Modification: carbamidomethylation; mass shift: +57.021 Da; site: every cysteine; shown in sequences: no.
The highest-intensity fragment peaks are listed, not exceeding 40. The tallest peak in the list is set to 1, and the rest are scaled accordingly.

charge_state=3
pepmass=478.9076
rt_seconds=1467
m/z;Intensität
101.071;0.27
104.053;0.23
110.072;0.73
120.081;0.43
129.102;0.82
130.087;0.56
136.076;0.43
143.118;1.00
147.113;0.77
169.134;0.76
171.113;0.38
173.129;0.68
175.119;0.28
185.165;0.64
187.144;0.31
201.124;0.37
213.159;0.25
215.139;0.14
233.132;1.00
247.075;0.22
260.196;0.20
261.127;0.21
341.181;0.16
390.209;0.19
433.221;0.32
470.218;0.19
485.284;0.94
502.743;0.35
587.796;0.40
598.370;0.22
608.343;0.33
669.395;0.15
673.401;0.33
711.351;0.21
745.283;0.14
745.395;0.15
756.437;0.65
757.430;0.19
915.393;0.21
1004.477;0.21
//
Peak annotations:
147.113,y1 +K
260.196,y2 +L
608.343,y6
745.395,y7 +H
1004.477,y10 +GSD
502.743,y10++
587.796,y12++ +GI
261.127,b2 +M(+15.99)I
129.102,y1-H2O
130.087,y1-NH3
233.132,a2
104.053,immonium M
110.072,immonium H
136.076,immonium Y
Peptide matches:
1) M(+15.99)IGIGSDHGGYALK (90%)
Chemical formula: C62H99N17O20S
Monoisotopic mass: 1433.6973 Da
Matched intensity: 40%
Backbone bonds with an ion: 6 of 13
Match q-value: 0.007
Source protein: Ribose-5-phosphate isomerase B (rpiB, B0MFN5)
Location: 132-145
Taxon: Anaerostipes caccae
Observed mass: 1433.701 Da
Specificity: one end was not made by the enzyme
Order taken from the database: M1-I2, G3-I4, G5-D7, G9-A12

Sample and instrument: Species in the dataset: Anaerostipes caccae and Pseudoramibacter alactolyticus. Conditions of this sample: material: cells; time: mid-exponential phase. Proteins were proteolysed with trypsin. Fragment spectra were generated by HCD and measured on Q Exactive.